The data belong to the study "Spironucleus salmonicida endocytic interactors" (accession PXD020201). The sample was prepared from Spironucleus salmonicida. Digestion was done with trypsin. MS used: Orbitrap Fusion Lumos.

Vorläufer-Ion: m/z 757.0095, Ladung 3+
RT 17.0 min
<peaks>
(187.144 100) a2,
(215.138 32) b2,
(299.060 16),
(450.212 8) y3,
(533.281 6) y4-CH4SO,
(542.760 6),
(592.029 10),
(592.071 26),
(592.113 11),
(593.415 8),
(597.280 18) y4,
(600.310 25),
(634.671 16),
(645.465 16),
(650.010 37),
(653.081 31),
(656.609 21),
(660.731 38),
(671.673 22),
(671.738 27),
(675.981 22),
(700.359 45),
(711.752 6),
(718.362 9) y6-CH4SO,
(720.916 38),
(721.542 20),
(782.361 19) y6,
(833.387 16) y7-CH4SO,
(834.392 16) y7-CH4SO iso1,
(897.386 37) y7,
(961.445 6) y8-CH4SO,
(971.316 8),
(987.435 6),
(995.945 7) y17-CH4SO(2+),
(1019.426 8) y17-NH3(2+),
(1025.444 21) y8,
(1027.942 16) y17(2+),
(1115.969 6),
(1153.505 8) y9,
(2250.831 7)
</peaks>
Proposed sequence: TLEDEKANSQQQDNAFQM(ox)R
Reliability: good, 90%
Theoretical neutral mass: 2268.0077 Da
Matched intensity: 41%
Bond coverage: 7 of 18
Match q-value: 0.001
Residues the ladder does not order: T1-L2, E3-Q10, N14-A15, Q17-R19